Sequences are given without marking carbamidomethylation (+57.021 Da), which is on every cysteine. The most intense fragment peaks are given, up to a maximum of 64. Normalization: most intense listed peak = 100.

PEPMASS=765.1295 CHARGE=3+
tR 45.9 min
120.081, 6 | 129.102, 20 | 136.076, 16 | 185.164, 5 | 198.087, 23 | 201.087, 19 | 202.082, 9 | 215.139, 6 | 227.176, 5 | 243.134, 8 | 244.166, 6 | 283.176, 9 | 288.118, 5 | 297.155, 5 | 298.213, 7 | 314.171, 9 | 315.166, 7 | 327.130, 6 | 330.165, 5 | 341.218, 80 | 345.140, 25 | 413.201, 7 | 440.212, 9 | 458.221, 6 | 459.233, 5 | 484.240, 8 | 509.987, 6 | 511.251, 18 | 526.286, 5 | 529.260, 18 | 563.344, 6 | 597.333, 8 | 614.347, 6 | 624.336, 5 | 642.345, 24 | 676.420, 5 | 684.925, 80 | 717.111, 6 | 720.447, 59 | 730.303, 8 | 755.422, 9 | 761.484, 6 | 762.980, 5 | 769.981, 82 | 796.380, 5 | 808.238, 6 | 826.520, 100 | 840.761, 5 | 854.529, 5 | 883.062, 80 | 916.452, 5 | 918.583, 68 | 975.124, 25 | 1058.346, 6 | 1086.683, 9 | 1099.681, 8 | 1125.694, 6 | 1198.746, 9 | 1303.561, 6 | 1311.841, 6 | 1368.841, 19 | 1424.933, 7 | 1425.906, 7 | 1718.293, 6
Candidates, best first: {"GSAELALLVAPGKPRPGKPLPPK": "high"}
Elemental formula: C106H181N29O27; Monoisotopic mass: 2292.3682 Da; Cleavages seen: 11 of 22; Organism: Homo sapiens
Ions assigned: y16^2 826.52 | y15^2 769.98 | y13^2 684.93 | y3 341.22 | y17^2 883.06 | y18^2 918.58 | y14^2 720.45 | y19^2 975.12 | b4 345.14 | b7 642.35 | b3-H2O 198.09 | y1-H2O 129.10 | y13 1368.84 | AE internal 201.09 | b6-H2O 511.25 | b6 529.26 | PGK internal 283.18 | AEL internal 314.17 | y10 1086.68 | b8 755.42 | b5-H2O 440.21 | EL internal 243.13 | LAL internal 298.21 | a7 614.35 | y2 244.17 | EL-CO internal 215.14 | b5 458.22 | y21^3 717.11 | b4-H2O 327.13 | b7-H2O 624.34 | SAE internal 288.12 | y13-NH3^2 676.42 | LL internal 227.18

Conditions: Sample: Homo sapiens. Fragmentation by HCD.